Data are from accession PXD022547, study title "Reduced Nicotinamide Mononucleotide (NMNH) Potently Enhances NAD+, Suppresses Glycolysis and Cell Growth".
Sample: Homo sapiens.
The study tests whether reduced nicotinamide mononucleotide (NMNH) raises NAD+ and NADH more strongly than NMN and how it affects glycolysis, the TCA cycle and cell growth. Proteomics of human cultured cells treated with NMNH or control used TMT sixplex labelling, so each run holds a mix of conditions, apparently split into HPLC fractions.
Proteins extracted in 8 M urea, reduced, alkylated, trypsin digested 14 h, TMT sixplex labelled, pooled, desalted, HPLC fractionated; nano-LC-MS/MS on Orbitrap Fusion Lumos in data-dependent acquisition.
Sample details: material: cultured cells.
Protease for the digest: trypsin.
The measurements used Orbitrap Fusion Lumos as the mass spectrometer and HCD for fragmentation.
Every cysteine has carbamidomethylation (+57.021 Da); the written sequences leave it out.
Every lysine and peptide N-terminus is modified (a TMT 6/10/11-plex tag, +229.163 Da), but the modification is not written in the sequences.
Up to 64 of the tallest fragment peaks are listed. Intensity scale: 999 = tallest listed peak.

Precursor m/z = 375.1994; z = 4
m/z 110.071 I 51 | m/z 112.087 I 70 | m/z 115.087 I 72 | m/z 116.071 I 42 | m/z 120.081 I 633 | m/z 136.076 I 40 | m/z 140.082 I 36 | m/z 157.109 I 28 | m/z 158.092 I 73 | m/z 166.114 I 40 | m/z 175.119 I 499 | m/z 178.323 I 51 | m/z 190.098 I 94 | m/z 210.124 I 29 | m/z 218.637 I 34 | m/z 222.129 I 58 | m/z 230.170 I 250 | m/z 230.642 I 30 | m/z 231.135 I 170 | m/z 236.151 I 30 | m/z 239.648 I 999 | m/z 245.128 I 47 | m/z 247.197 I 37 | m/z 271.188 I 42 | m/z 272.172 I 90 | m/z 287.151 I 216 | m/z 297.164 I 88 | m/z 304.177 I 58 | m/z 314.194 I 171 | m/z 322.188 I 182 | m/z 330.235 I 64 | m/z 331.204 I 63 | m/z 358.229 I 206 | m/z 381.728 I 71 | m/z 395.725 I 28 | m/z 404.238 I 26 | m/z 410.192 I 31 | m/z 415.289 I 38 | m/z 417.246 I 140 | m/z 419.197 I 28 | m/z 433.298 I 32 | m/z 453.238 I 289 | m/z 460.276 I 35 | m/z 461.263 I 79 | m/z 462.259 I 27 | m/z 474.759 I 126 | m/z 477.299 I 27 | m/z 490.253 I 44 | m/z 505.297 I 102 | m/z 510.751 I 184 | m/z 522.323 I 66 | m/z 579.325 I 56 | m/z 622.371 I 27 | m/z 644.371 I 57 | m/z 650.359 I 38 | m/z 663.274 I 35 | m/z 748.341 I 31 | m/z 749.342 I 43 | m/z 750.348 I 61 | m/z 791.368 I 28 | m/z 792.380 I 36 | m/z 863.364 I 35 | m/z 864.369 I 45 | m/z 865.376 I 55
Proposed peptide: QFREDDFRR
Confidence in the match: 99%
Mods: only the fixed ones | Error: -0.1 ppm | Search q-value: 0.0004 | Protein's organism: Homo sapiens
Annotated peaks: 239.648 y3 2+ | 120.081 imm F | 175.119 y1 | 453.238 b5 2+ | 230.170 intact tag | 358.229 b1 | 510.751 b6 2+ | 314.194 y2-NH3 | 231.135 y3-NH3 2+ | 505.297 b2 | 297.164 y4 2+ | 461.263 y3-NH3 | 158.092 y1-NH3 | 112.087 imm R-NH3 | 330.235 a1 | 331.204 b3 2+ | 304.177 internal FR | 644.371 b3-NH3 | 166.114 y2 2+ | 460.276 y3-H2O | 410.192 y6-H2O 2+ | 419.197 y6 2+ | 157.109 y1-H2O | 395.725 b4 2+ | 477.299 a2